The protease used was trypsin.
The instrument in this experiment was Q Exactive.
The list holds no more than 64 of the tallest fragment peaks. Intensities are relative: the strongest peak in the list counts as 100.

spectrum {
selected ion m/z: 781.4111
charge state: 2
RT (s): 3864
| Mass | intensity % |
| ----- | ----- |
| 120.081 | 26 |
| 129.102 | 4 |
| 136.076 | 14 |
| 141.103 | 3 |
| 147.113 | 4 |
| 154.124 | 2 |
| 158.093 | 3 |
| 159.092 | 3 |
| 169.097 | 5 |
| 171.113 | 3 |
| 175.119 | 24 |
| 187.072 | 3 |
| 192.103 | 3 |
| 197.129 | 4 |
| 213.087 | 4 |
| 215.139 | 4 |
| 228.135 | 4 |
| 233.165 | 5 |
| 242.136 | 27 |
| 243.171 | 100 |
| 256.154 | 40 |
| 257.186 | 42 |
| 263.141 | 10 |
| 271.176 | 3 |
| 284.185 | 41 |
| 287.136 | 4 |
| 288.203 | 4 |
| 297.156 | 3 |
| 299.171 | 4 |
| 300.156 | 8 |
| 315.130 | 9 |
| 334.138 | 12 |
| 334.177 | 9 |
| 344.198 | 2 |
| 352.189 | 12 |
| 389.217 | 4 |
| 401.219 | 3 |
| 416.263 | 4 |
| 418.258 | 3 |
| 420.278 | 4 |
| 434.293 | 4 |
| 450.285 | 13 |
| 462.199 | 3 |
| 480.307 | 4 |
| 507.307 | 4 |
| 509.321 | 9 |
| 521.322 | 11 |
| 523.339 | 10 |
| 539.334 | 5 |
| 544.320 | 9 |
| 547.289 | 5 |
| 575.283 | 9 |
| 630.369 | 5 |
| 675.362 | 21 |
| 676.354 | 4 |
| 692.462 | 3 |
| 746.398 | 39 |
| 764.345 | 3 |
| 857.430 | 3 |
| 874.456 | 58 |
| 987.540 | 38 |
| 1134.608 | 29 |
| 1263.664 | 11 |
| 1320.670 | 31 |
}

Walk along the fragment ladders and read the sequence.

With a charge of 2+, the precursor at m/z 781.4111 amounts to 1560.808 Da as a neutral molecule.

y ladder, starting at 19.018 for water plus a proton, read from the C-terminus:
y1 175.119: +156.101 = R
y2 288.203: +113.084 = L/I
y3 416.263: +128.060 = Q
y4 544.320: +128.057 = Q
y5 675.362: +131.042 = M
y6 746.398: +71.036 = A
y7 874.456: +128.058 = Q
y8 987.540: +113.084 = L/I
y9 1134.608: +147.068 = F
y 1320.670: +186.062 = tentatively W, or A + D, or E + G, order unknown
What is left from the last y ion to MH+: 241.14 = tentatively L/I + Q, order unknown

The b-ion series, read from the N-terminus, with a start of 1.007 (one proton):
b 299.171: +298.164 = residues left unassigned
b 575.283: +276.112 = tentatively E + F, order unknown

b 299.171 plus y 1320.670 differs from the neutral mass plus two protons by 57.02 = G
b 299.171 plus y 1134.608 differs from the neutral mass plus two protons by 129.04 = E

Combined: [241.14]GEFLQAMQQLR. These steps give only the mass of each gap. Each L may be isoleucine.

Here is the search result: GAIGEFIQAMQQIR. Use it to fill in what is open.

241.14 Da is GAI, whose residues add up to 241.143.
Calculated mass 1560.808 Da; observed 1560.808 Da.

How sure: 99%
Peak annotations: y7 = 874.456 | y6 = 746.398 | y8 = 987.540 | y11 = 1320.670 | y9 = 1134.608 | F immonium = 120.081 | y1 = 175.119 | y5 = 675.362 | internal GEF = 334.138 | y4 = 544.320 | b6 = 575.283 | internal IGE = 300.156 | a6 = 547.289 | y3 = 416.263 | b4 = 299.171 | internal FIQ = 389.217 | y2 = 288.203 | y7-NH3 = 857.430 | y1-NH3 = 158.093 | y2-NH3 = 271.176